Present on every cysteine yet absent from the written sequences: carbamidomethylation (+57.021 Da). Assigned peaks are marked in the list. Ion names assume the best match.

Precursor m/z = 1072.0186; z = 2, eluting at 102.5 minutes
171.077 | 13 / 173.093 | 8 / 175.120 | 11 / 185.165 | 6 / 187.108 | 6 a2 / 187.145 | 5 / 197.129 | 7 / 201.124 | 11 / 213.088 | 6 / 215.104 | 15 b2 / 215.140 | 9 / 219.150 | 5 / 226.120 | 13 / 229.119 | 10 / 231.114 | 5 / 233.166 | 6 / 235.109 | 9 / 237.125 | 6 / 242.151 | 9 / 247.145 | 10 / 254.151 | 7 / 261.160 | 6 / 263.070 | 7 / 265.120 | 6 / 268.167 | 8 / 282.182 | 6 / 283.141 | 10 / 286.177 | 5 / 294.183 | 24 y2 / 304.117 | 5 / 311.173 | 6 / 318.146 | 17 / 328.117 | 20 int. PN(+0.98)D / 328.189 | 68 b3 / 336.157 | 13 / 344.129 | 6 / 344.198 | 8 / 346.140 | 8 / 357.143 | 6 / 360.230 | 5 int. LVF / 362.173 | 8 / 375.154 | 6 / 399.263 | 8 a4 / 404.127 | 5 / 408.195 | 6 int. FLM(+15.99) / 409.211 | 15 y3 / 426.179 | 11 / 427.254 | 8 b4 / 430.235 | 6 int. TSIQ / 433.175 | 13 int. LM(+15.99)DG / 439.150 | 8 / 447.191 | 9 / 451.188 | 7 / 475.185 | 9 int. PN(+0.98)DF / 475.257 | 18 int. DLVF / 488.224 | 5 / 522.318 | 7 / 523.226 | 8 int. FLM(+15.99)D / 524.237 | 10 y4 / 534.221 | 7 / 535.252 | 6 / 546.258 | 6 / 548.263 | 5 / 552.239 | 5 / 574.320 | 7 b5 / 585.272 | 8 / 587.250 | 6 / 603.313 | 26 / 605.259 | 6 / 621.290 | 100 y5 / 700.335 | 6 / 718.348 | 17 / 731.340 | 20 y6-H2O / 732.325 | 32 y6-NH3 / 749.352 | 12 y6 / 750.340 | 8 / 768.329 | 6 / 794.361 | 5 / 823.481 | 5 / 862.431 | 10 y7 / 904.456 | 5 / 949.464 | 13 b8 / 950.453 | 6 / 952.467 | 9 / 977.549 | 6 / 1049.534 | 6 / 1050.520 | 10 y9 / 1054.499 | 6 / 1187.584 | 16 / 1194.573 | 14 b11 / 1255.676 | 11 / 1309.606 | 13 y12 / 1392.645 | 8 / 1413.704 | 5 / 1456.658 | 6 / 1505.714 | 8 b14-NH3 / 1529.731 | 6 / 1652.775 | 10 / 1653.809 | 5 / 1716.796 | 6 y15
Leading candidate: VDLVFLM(+15.99)DGSTSIQPN(+0.98)DFK, 0.99
Modified residues: oxidation on M7 and deamidation on N16
Elemental formula: C95H147N21O33S
Mass error: +1.7 ppm
Cleavages seen: 14 of 18
Organism: Homo sapiens
Order taken from the database: V1-D2, L6-M7, G9-S10, F18-K19

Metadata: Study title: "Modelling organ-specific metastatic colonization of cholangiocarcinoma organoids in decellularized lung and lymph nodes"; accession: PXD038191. Sample: Homo sapiens. Sample conditions: material: decellularized lung tissue. The digest was prepared with trypsin. These are HCD spectra acquired on Orbitrap Fusion Lumos.